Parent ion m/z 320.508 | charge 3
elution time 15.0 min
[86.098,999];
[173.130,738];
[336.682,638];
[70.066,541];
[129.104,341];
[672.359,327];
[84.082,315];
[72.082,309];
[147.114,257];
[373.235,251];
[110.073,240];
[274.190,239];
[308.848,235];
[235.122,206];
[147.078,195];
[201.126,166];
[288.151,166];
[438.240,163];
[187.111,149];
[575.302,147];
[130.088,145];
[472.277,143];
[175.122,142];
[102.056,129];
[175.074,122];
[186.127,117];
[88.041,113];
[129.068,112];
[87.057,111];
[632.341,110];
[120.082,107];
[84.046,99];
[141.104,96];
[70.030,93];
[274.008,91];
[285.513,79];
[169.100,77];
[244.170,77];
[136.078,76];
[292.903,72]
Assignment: SSLPHYQK
Assignment confidence: firm
Modified residues: none
Matched intensity: 67%
Backbone bonds with an ion: 5 of 7
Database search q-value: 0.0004
From protein: Matrin-3 (MATR3, P43243)
Cleavage: one end was not made by the enzyme
Explained peaks:
[86.098,999] = immonium L/I;
[173.130,738] = internal SL-CO;
[336.682,638] = y5^2+;
[70.066,541] = immonium P;
[129.104,341] = y1-H2O;
[672.359,327] = y5;
[84.082,315] = immonium K-NH3;
[72.082,309] = ?;
[147.114,257] = y1;
[373.235,251] = ?;
[110.073,240] = immonium H;
[274.190,239] = ?;
[308.848,235] = ?;
[235.122,206] = internal PH;
[147.078,195] = a2;
[201.126,166] = internal SL;
[288.151,166] = y4^2+;
[438.240,163] = y3;
[187.111,149] = ?;
[575.302,147] = y4;
[130.088,145] = y1-NH3;
[472.277,143] = ?;
[175.122,142] = ?;
[102.056,129] = ?;
[175.074,122] = b2;
[186.127,117] = ?;
[88.041,113] = ?;
[129.068,112] = ?;
[87.057,111] = ?;
[632.341,110] = ?;
[120.082,107] = ?;
[84.046,99] = immonium Q-NH3;
[141.104,96] = ?;
[70.030,93] = ?;
[274.008,91] = ?;
[285.513,79] = ?;
[169.100,77] = ?;
[244.170,77] = ?;
[136.078,76] = immonium Y;
[292.903,72] = ?

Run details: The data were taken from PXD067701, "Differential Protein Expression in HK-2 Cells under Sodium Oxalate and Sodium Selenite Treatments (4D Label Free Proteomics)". The sample analysed here came from Homo sapiens. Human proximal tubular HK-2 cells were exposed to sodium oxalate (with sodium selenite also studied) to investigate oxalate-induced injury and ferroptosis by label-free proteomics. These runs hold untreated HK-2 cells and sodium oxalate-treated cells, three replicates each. The sample: strain: HK-2; material: cells; treatment: sodium oxalate. The protease used was trypsin. The mass spectrometer used was Q Exactive, with HCD as the fragmentation method.